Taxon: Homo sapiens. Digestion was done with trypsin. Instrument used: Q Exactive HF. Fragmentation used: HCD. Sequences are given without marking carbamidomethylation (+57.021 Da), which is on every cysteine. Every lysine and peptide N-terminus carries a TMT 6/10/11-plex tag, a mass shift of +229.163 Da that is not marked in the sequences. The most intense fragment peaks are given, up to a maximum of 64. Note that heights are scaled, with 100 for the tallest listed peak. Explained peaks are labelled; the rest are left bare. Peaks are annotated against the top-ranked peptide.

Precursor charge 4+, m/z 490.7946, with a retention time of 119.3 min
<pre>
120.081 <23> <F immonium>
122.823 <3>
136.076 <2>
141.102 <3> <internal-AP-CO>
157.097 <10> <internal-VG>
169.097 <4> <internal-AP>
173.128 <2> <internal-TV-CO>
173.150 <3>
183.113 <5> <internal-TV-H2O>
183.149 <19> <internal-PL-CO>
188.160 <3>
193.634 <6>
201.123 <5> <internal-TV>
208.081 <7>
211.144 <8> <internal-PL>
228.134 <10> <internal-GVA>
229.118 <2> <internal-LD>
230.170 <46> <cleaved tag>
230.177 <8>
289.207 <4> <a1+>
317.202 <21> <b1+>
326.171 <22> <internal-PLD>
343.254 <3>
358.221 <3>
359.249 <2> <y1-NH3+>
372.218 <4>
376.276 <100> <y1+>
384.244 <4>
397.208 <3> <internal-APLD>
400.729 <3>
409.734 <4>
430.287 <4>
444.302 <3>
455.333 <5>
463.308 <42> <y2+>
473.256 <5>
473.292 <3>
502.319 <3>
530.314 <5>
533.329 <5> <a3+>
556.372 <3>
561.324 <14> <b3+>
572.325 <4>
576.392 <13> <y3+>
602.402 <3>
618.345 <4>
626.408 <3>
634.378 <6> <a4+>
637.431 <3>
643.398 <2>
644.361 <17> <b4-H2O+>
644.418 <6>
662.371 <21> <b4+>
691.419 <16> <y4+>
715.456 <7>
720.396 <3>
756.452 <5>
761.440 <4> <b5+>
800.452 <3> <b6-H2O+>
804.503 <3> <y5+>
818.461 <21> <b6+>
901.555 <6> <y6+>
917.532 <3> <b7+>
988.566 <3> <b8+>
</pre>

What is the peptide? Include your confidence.
SPFTVGVAAPLDLSK - 0.99

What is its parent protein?
Filamin-B (FLNB, O75369), residues 932 to 946.

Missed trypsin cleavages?
None.

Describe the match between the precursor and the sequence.
The calculated m/z comes out at 490.7934, for an error of +2.4 ppm.